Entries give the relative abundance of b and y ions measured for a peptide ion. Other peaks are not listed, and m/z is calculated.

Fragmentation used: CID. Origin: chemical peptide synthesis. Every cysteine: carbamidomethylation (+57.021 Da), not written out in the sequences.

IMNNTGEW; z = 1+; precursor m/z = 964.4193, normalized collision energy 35
473.218 154 "b4",
492.209 103 "y4",
574.265 333 "b5",
606.252 179 "y5",
631.287 103 "b6",
720.295 615 "y6",
760.329 1000 "b7",
851.335 77 "y7"

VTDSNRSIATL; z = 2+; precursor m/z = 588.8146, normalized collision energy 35
201.123 88 "b2",
233.150 385 "y2",
304.187 165 "y3",
316.150 33 "b3",
403.182 22 "b4",
417.271 55 "y4",
431.243 22 "y8++",
437.225 22 "b8++",
472.743 154 "b9++",
488.757 33 "y9++",
504.303 44 "y5",
517.225 44 "b5",
523.267 1000 "b10++",
539.280 110 "y10++",
660.404 55 "y6",
673.326 110 "b6",
760.358 77 "b7",
774.447 55 "y7",
861.479 66 "y8",
873.442 725 "b8",
944.480 879 "b9",
976.506 231 "y9",
1045.527 77 "b10",
1077.553 11 "y10"

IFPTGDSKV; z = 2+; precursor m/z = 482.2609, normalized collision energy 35
261.160 380 "b2",
333.213 30 "y3",
352.185 640 "y7++",
358.213 10 "b3",
423.721 80 "b8++",
425.719 30 "y8++",
459.260 50 "b4",
505.262 10 "y5",
606.309 20 "y6",
631.309 20 "b6",
703.362 1000 "y7",
718.341 10 "b7",
846.436 20 "b8"

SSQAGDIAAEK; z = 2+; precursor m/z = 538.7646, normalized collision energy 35
175.071 30 "b2",
276.155 130 "y2",
303.130 130 "b3",
347.193 250 "y3",
374.167 430 "b4",
418.230 220 "y4",
431.188 110 "b5",
451.733 640 "y9++",
495.249 100 "y10++",
531.314 170 "y5",
546.215 20 "b6",
646.341 150 "y6",
659.299 110 "b7",
703.362 1000 "y7",
730.337 170 "b8",
774.399 790 "y8",
801.374 180 "b9",
902.458 120 "y9",
930.416 140 "b10"

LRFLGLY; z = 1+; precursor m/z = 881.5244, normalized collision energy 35
270.192 130 "b2",
295.165 20 "y2",
352.187 20 "y3",
417.261 80 "b3",
465.271 30 "y4",
530.345 110 "b4",
587.366 350 "b5",
612.339 50 "y5",
700.450 1000 "b6",
768.440 110 "y6"